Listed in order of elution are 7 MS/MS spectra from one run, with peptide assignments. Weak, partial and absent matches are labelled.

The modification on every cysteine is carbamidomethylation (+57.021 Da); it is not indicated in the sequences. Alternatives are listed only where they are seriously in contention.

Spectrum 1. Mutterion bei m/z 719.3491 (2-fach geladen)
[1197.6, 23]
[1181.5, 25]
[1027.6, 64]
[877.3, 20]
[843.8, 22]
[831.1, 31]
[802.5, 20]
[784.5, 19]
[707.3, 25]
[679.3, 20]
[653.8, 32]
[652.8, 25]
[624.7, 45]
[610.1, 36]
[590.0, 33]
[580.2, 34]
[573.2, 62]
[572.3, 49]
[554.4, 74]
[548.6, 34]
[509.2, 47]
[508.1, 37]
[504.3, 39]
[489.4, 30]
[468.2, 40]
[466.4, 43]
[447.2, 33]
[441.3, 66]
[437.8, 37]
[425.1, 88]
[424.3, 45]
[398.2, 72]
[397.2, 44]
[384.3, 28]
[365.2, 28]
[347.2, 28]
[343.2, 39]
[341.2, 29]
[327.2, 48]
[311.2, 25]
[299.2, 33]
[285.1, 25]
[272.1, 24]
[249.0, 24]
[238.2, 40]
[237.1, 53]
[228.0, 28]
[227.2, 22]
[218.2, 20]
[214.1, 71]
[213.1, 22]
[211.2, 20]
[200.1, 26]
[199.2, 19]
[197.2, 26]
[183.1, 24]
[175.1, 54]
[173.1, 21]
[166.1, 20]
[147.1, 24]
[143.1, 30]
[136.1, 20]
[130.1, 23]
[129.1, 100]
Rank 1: AVGAQYWGPGEFR
Estimated confidence: 30%
Alternative assignments: other [70%]
Explained peaks:
[1197.6, 23] unassigned
[1181.5, 25] unassigned
[1027.6, 64] unassigned
[877.3, 20] unassigned
[843.8, 22] unassigned
[831.1, 31] unassigned
[802.5, 20] unassigned
[784.5, 19] unassigned
[707.3, 25] unassigned
[679.3, 20] unassigned
[653.8, 32] unassigned
[652.8, 25] unassigned
[624.7, 45] unassigned
[610.1, 36] unassigned
[590.0, 33] unassigned
[580.2, 34] unassigned
[573.2, 62] unassigned
[572.3, 49] b6-H2O
[554.4, 74] unassigned
[548.6, 34] unassigned
[509.2, 47] unassigned
[508.1, 37] y4
[504.3, 39] unassigned
[489.4, 30] unassigned
[468.2, 40] unassigned
[466.4, 43] unassigned
[447.2, 33] unassigned
[441.3, 66] unassigned
[437.8, 37] unassigned
[425.1, 88] unassigned
[424.3, 45] unassigned
[398.2, 72] unassigned
[397.2, 44] unassigned
[384.3, 28] unassigned
[365.2, 28] unassigned
[347.2, 28] unassigned
[343.2, 39] unassigned
[341.2, 29] unassigned
[327.2, 48] unassigned
[311.2, 25] unassigned
[299.2, 33] b4
[285.1, 25] unassigned
[272.1, 24] unassigned
[249.0, 24] unassigned
[238.2, 40] unassigned
[237.1, 53] unassigned
[228.0, 28] b3
[227.2, 22] unassigned
[218.2, 20] unassigned
[214.1, 71] unassigned
[213.1, 22] unassigned
[211.2, 20] unassigned
[200.1, 26] a3
[199.2, 19] unassigned
[197.2, 26] unassigned
[183.1, 24] unassigned
[175.1, 54] y1
[173.1, 21] unassigned
[166.1, 20] unassigned
[147.1, 24] unassigned
[143.1, 30] a2
[136.1, 20] Y immonium
[130.1, 23] unassigned
[129.1, 100] unassigned

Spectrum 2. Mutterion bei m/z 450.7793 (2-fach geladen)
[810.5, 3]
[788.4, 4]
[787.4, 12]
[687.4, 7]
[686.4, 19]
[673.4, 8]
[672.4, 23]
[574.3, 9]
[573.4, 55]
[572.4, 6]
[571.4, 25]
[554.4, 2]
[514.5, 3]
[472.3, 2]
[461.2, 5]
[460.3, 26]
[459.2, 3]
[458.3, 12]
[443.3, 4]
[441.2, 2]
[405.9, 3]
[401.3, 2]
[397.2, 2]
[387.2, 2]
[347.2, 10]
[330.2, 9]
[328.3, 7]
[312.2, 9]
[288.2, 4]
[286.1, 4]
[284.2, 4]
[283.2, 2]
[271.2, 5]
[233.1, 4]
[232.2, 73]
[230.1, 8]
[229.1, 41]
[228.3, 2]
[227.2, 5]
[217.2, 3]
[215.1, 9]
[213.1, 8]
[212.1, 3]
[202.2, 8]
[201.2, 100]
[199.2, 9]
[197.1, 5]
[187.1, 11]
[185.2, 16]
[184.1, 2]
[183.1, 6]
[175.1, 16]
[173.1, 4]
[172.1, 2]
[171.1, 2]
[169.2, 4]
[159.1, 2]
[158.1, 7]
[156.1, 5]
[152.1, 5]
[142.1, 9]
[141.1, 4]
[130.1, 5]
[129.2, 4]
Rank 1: LTDLGILR
Estimated confidence: 98%
Precursor error: +0.0 ppm | Intensity explained: 26%
Explained peaks:
[810.5, 3] unassigned
[788.4, 4] y7 13C
[787.4, 12] y7
[687.4, 7] y6 13C
[686.4, 19] y6
[673.4, 8] unassigned
[672.4, 23] unassigned
[574.3, 9] unassigned
[573.4, 55] unassigned
[572.4, 6] y5 13C
[571.4, 25] y5
[554.4, 2] y5-NH3
[514.5, 3] unassigned
[472.3, 2] unassigned
[461.2, 5] unassigned
[460.3, 26] unassigned
[459.2, 3] y4 13C
[458.3, 12] y4
[443.3, 4] b4
[441.2, 2] unassigned
[405.9, 3] unassigned
[401.3, 2] y3
[397.2, 2] unassigned
[387.2, 2] unassigned
[347.2, 10] unassigned
[330.2, 9] b3
[328.3, 7] unassigned
[312.2, 9] b3-H2O
[288.2, 4] y2
[286.1, 4] y5 2+
[284.2, 4] unassigned
[283.2, 2] unassigned
[271.2, 5] y2-NH3
[233.1, 4] unassigned
[232.2, 73] unassigned
[230.1, 8] unassigned
[229.1, 41] unassigned
[228.3, 2] unassigned
[227.2, 5] unassigned
[217.2, 3] unassigned
[215.1, 9] b2
[213.1, 8] unassigned
[212.1, 3] unassigned
[202.2, 8] unassigned
[201.2, 100] unassigned
[199.2, 9] unassigned
[197.1, 5] b2-H2O
[187.1, 11] a2
[185.2, 16] unassigned
[184.1, 2] unassigned
[183.1, 6] unassigned
[175.1, 16] y1
[173.1, 4] unassigned
[172.1, 2] unassigned
[171.1, 2] unassigned
[169.2, 4] unassigned
[159.1, 2] unassigned
[158.1, 7] y1-NH3
[156.1, 5] unassigned
[152.1, 5] unassigned
[142.1, 9] unassigned
[141.1, 4] unassigned
[130.1, 5] unassigned
[129.2, 4] unassigned

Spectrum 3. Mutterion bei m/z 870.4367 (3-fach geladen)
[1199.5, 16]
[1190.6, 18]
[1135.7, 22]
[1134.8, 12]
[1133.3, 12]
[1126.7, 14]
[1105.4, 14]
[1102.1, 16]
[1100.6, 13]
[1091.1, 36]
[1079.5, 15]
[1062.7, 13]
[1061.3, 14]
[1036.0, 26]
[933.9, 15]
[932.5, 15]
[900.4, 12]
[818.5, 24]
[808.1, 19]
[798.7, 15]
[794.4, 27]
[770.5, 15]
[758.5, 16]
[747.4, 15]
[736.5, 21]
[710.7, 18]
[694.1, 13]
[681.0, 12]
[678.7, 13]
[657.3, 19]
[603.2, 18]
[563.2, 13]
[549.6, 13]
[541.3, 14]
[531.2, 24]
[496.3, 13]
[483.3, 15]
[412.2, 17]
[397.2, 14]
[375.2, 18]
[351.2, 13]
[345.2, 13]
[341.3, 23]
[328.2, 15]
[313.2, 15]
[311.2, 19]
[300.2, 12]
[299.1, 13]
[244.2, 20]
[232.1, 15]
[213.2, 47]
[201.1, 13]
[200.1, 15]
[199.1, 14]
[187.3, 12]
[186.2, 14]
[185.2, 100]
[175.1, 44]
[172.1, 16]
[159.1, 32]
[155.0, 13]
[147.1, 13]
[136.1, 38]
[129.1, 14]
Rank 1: not identified

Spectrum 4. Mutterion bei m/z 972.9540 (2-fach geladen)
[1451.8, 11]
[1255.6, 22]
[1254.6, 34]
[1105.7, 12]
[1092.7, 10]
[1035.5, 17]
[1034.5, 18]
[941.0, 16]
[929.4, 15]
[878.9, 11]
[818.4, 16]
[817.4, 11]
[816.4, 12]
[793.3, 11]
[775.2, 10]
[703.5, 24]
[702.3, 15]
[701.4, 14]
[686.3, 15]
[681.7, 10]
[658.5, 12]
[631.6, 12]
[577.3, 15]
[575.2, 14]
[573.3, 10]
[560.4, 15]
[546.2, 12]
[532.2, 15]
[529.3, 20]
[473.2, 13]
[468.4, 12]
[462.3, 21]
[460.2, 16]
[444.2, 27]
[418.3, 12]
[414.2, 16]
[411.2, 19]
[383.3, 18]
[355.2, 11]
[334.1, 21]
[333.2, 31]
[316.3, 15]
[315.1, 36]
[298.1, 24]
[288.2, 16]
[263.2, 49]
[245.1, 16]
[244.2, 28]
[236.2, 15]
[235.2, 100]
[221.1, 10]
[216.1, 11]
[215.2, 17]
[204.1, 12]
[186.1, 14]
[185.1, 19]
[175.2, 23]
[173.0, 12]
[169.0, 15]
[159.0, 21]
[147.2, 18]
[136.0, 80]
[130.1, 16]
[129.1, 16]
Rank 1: YVANELGYSEDQIEWK with an M+1 precursor
Estimated confidence: 90%
Intensity explained: 39%
Explained peaks:
[1451.8, 11] unassigned
[1255.6, 22] y10 13C
[1254.6, 34] y10
[1105.7, 12] unassigned
[1092.7, 10] unassigned
[1035.5, 17] unassigned
[1034.5, 18] y8
[941.0, 16] unassigned
[929.4, 15] unassigned
[878.9, 11] unassigned
[818.4, 16] y6
[817.4, 11] unassigned
[816.4, 12] unassigned
[793.3, 11] unassigned
[775.2, 10] unassigned
[703.5, 24] y5
[702.3, 15] unassigned
[701.4, 14] unassigned
[686.3, 15] y5-NH3
[681.7, 10] unassigned
[658.5, 12] unassigned
[631.6, 12] unassigned
[577.3, 15] b5
[575.2, 14] y4
[573.3, 10] unassigned
[560.4, 15] unassigned
[546.2, 12] unassigned
[532.2, 15] unassigned
[529.3, 20] unassigned
[473.2, 13] unassigned
[468.4, 12] unassigned
[462.3, 21] y3
[460.2, 16] unassigned
[444.2, 27] y3-H2O
[418.3, 12] unassigned
[414.2, 16] unassigned
[411.2, 19] unassigned
[383.3, 18] unassigned
[355.2, 11] unassigned
[334.1, 21] unassigned
[333.2, 31] y2
[316.3, 15] unassigned
[315.1, 36] y2-H2O
[298.1, 24] unassigned
[288.2, 16] unassigned
[263.2, 49] b2
[245.1, 16] unassigned
[244.2, 28] unassigned
[236.2, 15] unassigned
[235.2, 100] a2
[221.1, 10] unassigned
[216.1, 11] unassigned
[215.2, 17] unassigned
[204.1, 12] unassigned
[186.1, 14] unassigned
[185.1, 19] unassigned
[175.2, 23] unassigned
[173.0, 12] unassigned
[169.0, 15] unassigned
[159.0, 21] W immonium
[147.2, 18] y1
[136.0, 80] unassigned
[130.1, 16] unassigned
[129.1, 16] y1-H2O

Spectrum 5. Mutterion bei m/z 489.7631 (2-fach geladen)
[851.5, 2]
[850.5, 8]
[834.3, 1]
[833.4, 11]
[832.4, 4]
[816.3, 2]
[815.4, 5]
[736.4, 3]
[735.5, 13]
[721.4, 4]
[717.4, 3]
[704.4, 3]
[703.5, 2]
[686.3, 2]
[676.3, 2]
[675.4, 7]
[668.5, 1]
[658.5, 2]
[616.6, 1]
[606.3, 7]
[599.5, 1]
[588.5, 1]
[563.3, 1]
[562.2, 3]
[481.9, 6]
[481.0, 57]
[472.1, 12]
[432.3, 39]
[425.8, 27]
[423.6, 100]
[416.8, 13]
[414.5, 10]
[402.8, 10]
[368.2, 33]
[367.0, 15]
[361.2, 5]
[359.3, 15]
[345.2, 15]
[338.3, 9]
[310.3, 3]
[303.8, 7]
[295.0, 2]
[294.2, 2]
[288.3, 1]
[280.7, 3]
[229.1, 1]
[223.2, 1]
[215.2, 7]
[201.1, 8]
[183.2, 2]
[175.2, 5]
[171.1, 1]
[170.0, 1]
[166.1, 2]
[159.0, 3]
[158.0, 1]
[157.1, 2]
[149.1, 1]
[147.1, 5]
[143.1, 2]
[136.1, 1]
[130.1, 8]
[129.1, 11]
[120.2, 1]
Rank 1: GTWAM(ox)IRK
Estimated confidence: 45%
Alternative assignments: other [55%]
Explained peaks:
[851.5, 2] unassigned
[850.5, 8] unassigned
[834.3, 1] unassigned
[833.4, 11] unassigned
[832.4, 4] b7
[816.3, 2] b7-NH3 13C
[815.4, 5] b7-NH3
[736.4, 3] unassigned
[735.5, 13] unassigned
[721.4, 4] unassigned
[717.4, 3] unassigned
[704.4, 3] unassigned
[703.5, 2] unassigned
[686.3, 2] unassigned
[676.3, 2] unassigned
[675.4, 7] unassigned
[668.5, 1] unassigned
[658.5, 2] unassigned
[616.6, 1] unassigned
[606.3, 7] unassigned
[599.5, 1] unassigned
[588.5, 1] unassigned
[563.3, 1] unassigned
[562.2, 3] unassigned
[481.9, 6] unassigned
[481.0, 57] precursor-H2O 2+
[472.1, 12] unassigned
[432.3, 39] unassigned
[425.8, 27] unassigned
[423.6, 100] unassigned
[416.8, 13] b7 2+
[414.5, 10] unassigned
[402.8, 10] unassigned
[368.2, 33] unassigned
[367.0, 15] unassigned
[361.2, 5] unassigned
[359.3, 15] unassigned
[345.2, 15] b3
[338.3, 9] unassigned
[310.3, 3] unassigned
[303.8, 7] unassigned
[295.0, 2] unassigned
[294.2, 2] unassigned
[288.3, 1] unassigned
[280.7, 3] unassigned
[229.1, 1] unassigned
[223.2, 1] unassigned
[215.2, 7] unassigned
[201.1, 8] unassigned
[183.2, 2] unassigned
[175.2, 5] unassigned
[171.1, 1] unassigned
[170.0, 1] unassigned
[166.1, 2] unassigned
[159.0, 3] unassigned
[158.0, 1] unassigned
[157.1, 2] unassigned
[149.1, 1] unassigned
[147.1, 5] y1
[143.1, 2] unassigned
[136.1, 1] unassigned
[130.1, 8] unassigned
[129.1, 11] y1-H2O
[120.2, 1] unassigned

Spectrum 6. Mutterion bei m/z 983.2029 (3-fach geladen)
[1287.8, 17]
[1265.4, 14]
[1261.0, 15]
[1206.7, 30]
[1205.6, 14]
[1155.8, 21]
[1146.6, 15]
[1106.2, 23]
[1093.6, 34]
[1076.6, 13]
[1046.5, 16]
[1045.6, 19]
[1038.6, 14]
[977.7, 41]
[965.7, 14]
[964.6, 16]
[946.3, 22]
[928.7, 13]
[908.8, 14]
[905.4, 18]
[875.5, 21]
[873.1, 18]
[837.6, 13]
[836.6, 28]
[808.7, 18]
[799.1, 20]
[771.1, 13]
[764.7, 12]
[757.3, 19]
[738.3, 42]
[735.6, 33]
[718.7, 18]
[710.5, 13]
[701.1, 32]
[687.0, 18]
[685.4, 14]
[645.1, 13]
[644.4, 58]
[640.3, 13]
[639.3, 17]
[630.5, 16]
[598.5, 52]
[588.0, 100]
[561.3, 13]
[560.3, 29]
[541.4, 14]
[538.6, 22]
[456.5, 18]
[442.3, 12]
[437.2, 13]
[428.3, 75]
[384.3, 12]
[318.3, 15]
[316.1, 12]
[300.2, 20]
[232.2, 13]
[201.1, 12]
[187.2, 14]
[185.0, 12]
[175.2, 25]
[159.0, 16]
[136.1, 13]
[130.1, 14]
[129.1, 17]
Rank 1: RSAARPAVHAVVDALRDHPEIPALTER
Estimated confidence: 30%
Alternative assignments: other [70%]
Explained peaks:
[1287.8, 17] unassigned
[1265.4, 14] unassigned
[1261.0, 15] unassigned
[1206.7, 30] b23-H2O 2+
[1205.6, 14] unassigned
[1155.8, 21] unassigned
[1146.6, 15] unassigned
[1106.2, 23] unassigned
[1093.6, 34] unassigned
[1076.6, 13] unassigned
[1046.5, 16] unassigned
[1045.6, 19] unassigned
[1038.6, 14] unassigned
[977.7, 41] unassigned
[965.7, 14] unassigned
[964.6, 16] unassigned
[946.3, 22] b9
[928.7, 13] unassigned
[908.8, 14] unassigned
[905.4, 18] unassigned
[875.5, 21] unassigned
[873.1, 18] unassigned
[837.6, 13] unassigned
[836.6, 28] unassigned
[808.7, 18] unassigned
[799.1, 20] y7
[771.1, 13] unassigned
[764.7, 12] unassigned
[757.3, 19] unassigned
[738.3, 42] unassigned
[735.6, 33] unassigned
[718.7, 18] unassigned
[710.5, 13] unassigned
[701.1, 32] b14 2+
[687.0, 18] unassigned
[685.4, 14] unassigned
[645.1, 13] unassigned
[644.4, 58] y17 3+
[640.3, 13] unassigned
[639.3, 17] b6
[630.5, 16] unassigned
[598.5, 52] unassigned
[588.0, 100] unassigned
[561.3, 13] unassigned
[560.3, 29] unassigned
[541.4, 14] unassigned
[538.6, 22] unassigned
[456.5, 18] unassigned
[442.3, 12] unassigned
[437.2, 13] unassigned
[428.3, 75] unassigned
[384.3, 12] unassigned
[318.3, 15] unassigned
[316.1, 12] unassigned
[300.2, 20] unassigned
[232.2, 13] unassigned
[201.1, 12] unassigned
[187.2, 14] unassigned
[185.0, 12] unassigned
[175.2, 25] y1
[159.0, 16] unassigned
[136.1, 13] unassigned
[130.1, 14] unassigned
[129.1, 17] a1

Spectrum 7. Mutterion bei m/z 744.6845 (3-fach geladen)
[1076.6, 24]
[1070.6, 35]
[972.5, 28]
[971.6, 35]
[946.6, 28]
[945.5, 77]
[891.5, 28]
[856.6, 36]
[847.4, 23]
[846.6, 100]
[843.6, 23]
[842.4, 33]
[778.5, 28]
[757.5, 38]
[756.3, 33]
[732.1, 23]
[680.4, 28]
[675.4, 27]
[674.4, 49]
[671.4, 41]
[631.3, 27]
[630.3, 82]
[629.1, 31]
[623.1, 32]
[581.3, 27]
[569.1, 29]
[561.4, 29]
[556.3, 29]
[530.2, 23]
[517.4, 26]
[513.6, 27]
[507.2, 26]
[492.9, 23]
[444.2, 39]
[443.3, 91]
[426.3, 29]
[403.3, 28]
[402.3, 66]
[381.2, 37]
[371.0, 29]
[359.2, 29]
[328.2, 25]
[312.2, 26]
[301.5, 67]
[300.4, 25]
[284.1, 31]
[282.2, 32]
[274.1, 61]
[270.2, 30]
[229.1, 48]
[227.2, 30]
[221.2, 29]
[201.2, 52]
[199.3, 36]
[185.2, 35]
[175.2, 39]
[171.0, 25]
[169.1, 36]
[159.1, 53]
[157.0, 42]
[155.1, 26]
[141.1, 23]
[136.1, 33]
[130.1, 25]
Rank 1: DWVDGENPYAMVVEALGGPGR
Estimated confidence: 35%
Alternative assignments: other [65%]
Explained peaks:
[1076.6, 24] b9
[1070.6, 35] unassigned
[972.5, 28] unassigned
[971.6, 35] unassigned
[946.6, 28] unassigned
[945.5, 77] unassigned
[891.5, 28] unassigned
[856.6, 36] unassigned
[847.4, 23] unassigned
[846.6, 100] unassigned
[843.6, 23] unassigned
[842.4, 33] unassigned
[778.5, 28] unassigned
[757.5, 38] unassigned
[756.3, 33] y8
[732.1, 23] unassigned
[680.4, 28] b12-H2O 2+
[675.4, 27] unassigned
[674.4, 49] unassigned
[671.4, 41] unassigned
[631.3, 27] unassigned
[630.3, 82] unassigned
[629.1, 31] unassigned
[623.1, 32] unassigned
[581.3, 27] unassigned
[569.1, 29] unassigned
[561.4, 29] unassigned
[556.3, 29] y6
[530.2, 23] unassigned
[517.4, 26] unassigned
[513.6, 27] unassigned
[507.2, 26] unassigned
[492.9, 23] unassigned
[444.2, 39] unassigned
[443.3, 91] y5
[426.3, 29] y5-NH3
[403.3, 28] unassigned
[402.3, 66] unassigned
[381.2, 37] unassigned
[371.0, 29] unassigned
[359.2, 29] unassigned
[328.2, 25] unassigned
[312.2, 26] y3-NH3
[301.5, 67] unassigned
[300.4, 25] unassigned
[284.1, 31] unassigned
[282.2, 32] unassigned
[274.1, 61] a2
[270.2, 30] unassigned
[229.1, 48] unassigned
[227.2, 30] unassigned
[221.2, 29] unassigned
[201.2, 52] unassigned
[199.3, 36] unassigned
[185.2, 35] unassigned
[175.2, 39] y1
[171.0, 25] unassigned
[169.1, 36] unassigned
[159.1, 53] W immonium
[157.0, 42] y1-H2O
[155.1, 26] unassigned
[141.1, 23] unassigned
[136.1, 33] Y immonium
[130.1, 25] unassigned

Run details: The sample under study is from Mycolicibacterium smegmatis. The sample: material: whole cells; medium: Middlebrook 7H9; time: mid-exponential phase (OD600 0.8); genotype: wild type. Proteins were subjected to digestion with trypsin. Mass spectrometer used: Orbitrap Fusion. Expect fragment mass errors of up to 0.5 m/z.